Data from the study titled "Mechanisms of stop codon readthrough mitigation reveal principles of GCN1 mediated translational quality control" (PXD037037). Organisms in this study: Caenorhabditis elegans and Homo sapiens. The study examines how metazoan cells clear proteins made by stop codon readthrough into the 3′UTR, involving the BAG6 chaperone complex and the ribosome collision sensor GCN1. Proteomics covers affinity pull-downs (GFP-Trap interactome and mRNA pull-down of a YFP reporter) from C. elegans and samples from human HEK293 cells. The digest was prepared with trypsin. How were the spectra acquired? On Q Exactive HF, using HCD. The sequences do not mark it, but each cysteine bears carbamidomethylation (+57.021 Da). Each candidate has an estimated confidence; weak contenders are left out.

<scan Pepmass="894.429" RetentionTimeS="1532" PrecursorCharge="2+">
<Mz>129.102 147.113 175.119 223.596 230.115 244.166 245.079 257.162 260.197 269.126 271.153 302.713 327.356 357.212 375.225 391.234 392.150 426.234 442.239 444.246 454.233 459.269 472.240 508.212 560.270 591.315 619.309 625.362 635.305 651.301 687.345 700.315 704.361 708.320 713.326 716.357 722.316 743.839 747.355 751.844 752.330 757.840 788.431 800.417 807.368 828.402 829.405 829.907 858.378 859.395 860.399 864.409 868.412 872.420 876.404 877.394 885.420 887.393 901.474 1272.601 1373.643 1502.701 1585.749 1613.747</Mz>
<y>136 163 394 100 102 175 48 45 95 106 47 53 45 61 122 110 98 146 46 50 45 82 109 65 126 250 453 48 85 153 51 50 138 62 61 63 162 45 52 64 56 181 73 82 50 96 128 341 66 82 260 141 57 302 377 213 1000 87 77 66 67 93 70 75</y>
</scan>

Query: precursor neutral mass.
Neutral mass: 1786.843 Da; formula: (m/z − 1.00728) × 2.

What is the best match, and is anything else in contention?
ERETNQETFGHNAVR
Reliability: high
Close rivals: -

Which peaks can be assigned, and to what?
175.119: y1, 257.162: y2-NH3, 269.126: b2-NH3, 442.239: y4-NH3, 459.269: y4, 687.345: y12^2, 722.316: b12^2, 751.844: y13^2, 757.840: b13^2, 800.417: y7, 807.368: b14^2, 829.907: y14^2, 859.395: a7, 885.420: precursor-H2O^2, 887.393: b7, 901.474: y8, 1272.601: y11, 1373.643: y12, 1502.701: y13, 1613.747: b14

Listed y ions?
y1, y4, y7, y8, y11, y12, y13 and y14.